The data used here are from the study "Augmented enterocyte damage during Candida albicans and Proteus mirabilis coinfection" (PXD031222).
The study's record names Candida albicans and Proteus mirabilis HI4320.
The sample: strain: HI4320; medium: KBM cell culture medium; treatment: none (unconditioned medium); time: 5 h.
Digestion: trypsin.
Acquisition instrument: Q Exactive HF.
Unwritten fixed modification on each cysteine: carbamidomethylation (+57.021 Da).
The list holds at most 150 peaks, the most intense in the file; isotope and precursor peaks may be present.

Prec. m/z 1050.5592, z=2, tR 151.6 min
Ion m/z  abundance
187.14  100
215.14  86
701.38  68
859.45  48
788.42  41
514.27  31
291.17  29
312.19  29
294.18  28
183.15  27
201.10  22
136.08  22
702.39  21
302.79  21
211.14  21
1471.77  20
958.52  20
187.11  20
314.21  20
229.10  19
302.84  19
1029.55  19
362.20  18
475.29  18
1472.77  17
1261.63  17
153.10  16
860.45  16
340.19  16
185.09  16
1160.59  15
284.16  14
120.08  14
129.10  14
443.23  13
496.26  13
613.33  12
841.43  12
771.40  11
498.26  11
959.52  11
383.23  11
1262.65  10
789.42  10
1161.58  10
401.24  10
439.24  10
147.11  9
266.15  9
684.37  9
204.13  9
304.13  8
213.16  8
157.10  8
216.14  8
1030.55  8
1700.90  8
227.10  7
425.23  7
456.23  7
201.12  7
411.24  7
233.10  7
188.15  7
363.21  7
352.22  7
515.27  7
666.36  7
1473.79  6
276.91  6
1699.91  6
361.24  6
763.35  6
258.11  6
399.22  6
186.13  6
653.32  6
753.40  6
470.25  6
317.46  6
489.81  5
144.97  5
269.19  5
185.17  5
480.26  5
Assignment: TLVSPMPLTMAVASPELASGK
Certainty: 99%
Other contenders: none close
Modified residues: none
Elemental formula: C92H158N22O29S2
Theoretical neutral mass: 2099.1006 Da
Error: +1.5 ppm
Explained intensity: 78%
Backbone bonds with an ion: 16 of 20
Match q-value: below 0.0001
Protein match: Ribonuclease E (rne, B4ETC0)
Taxon: Proteus mirabilis
Observed mass: 2099.104 Da
Peak assignments: 129.10 is y1-H2O | 147.11 is y1 | 157.10 is int SP-CO | 183.15 is int PL-CO | 185.09 is int SP | 185.17 is int LV-CO | 187.11 is y2-NH3 | 187.14 is a2 | 188.15 is a2 isotope | 201.10 is int PM-CO | 204.13 is y2 | 211.14 is int PL | 213.16 is int LV | 215.14 is b2 | 216.14 is b2 isotope | 227.10 is int PE | 229.10 is int PM | 233.10 is int TM | 266.15 is int VSP-H2O | 284.16 is int VSP | 291.17 is y3 | 294.18 is int PLT-H2O | 304.13 is int TMA | 312.19 is int PLT | 314.21 is b3 | 340.19 is int PEL | 362.20 is y4 | 363.21 is y4 isotope | 383.23 is b4-H2O | 401.24 is b4 | 443.23 is int MPLT | 475.29 is y5 | 514.27 is int PLTMA | 515.27 is int PLTMA isotope | 613.33 is int PLTMAV | 701.38 is y7 | 702.39 is y7 isotope | 771.40 is y8-NH3 | 788.42 is y8 | 789.42 is y8 isotope | 841.43 is y9-H2O | 859.45 is y9 | 860.45 is y9 isotope | 958.52 is y10 | 959.52 is y10 isotope | 1029.55 is y11 | 1030.55 is y11 isotope | 1160.59 is y12 | 1161.58 is y12 isotope | 1261.63 is y13 | 1471.77 is y15 | 1472.77 is y15 isotope